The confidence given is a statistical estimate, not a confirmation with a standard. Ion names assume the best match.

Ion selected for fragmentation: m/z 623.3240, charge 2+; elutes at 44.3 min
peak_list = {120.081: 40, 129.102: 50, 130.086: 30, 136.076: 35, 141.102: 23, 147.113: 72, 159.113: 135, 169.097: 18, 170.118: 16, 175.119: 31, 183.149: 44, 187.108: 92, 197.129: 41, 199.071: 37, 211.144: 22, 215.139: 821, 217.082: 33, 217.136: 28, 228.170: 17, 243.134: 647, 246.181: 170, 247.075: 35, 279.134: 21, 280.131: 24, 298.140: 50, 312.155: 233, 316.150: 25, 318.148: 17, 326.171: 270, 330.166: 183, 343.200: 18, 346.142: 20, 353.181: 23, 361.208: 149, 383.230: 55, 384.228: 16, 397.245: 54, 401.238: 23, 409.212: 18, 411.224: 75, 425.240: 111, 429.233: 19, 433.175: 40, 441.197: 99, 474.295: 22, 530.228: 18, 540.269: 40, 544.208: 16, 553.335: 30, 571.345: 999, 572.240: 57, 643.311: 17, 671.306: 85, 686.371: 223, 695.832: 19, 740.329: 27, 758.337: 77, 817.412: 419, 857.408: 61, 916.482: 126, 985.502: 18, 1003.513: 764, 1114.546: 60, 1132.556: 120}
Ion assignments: 147.113: y1+ | 246.181: y2+ | 361.208: y3+ | 474.295: y4+ | 571.345: y5+ | 686.371: y6+ | 817.412: y7+ | 409.212: y7++ | 916.482: y8+ | 1003.513: y9+ | 1132.556: y10+ | 243.134: b2+ | 330.166: b3+ | 429.233: b4+ | 129.102: y1-H2O+ | 130.086: y1-NH3+ | 228.170: y2-H2O+ | 343.200: y3-H2O+ | 553.335: y5-H2O+ | 985.502: y9-H2O+ | 1114.546: y10-H2O+ | 312.155: b3-H2O+ | 411.224: b4-H2O+ | 215.139: a2+ | 401.238: a4+ | 159.113: internal-SV-CO | 169.097: internal-SV-H2O | 183.149: internal-PI-CO | 187.108: internal-SV | 199.071: internal-ES-H2O | 211.144: internal-PI | 217.082: internal-ES | 247.075: internal-MD | 298.140: internal-ESV-H2O | 316.150: internal-ESV | 318.148: internal-SVM | 326.171: internal-DPI | 346.142: internal-VMD | 425.240: internal-PIDV | 433.175: internal-SVMD | 441.197: internal-DPID
Interpretation: IESVMDPIDVK [almost certain]
Elemental formula: C54H92N12O19S
Mass error: +1.0 ppm
Matched intensity: 89%
Backbone bonds with an ion: 10 of 10
Observed mass: 1244.633 Da
Order not fixed by the main ion series: none

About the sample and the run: This one is from Homo sapiens. Fragmentation was done with HCD.